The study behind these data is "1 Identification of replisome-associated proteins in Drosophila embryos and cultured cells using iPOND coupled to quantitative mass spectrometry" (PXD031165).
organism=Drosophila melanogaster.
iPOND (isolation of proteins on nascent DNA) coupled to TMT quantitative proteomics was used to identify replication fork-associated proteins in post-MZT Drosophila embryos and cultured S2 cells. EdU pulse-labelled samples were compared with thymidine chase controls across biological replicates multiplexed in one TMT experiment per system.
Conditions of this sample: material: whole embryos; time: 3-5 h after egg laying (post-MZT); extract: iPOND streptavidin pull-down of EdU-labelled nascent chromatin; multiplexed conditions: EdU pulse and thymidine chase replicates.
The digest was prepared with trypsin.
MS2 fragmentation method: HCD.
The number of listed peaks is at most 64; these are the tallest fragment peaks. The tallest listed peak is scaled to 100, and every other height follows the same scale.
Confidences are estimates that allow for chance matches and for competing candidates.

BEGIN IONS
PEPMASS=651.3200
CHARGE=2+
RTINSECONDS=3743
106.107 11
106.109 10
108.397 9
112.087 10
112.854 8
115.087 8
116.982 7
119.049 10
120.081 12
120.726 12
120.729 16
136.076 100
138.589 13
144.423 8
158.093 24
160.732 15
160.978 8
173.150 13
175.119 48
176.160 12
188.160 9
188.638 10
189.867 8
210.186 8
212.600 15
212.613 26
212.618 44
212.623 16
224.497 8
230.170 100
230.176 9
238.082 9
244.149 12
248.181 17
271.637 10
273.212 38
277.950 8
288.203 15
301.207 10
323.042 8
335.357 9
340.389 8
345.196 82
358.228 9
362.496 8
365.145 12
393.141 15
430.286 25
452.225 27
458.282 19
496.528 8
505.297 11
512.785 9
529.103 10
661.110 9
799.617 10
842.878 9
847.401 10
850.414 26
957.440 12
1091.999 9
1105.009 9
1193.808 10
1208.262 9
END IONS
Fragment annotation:
y(1) +R	175.119
y(3) +YN	452.225
y(8)	957.440
b(1) +(+229.16)-D	345.196
b(2) +I	458.282
b(6)	850.414
y(1)-NH3	158.093
a(2)	430.286
int. DYN	393.141
Imm-R-NH3	112.087
Imm-Y	136.076
cleaved tag	230.170
Top hit: (+229.16)-DIYGGDYNR
Conf.: 90%
Mods: a TMT 6/10/11-plex tag on the N-terminus
Precursor error: +0.3 ppm
Share of listed intensity explained: 44%
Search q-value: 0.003
Precursor neutral mass: 1300.625 Da
Residues the ladder does not order: Y3-D6, Y7-N8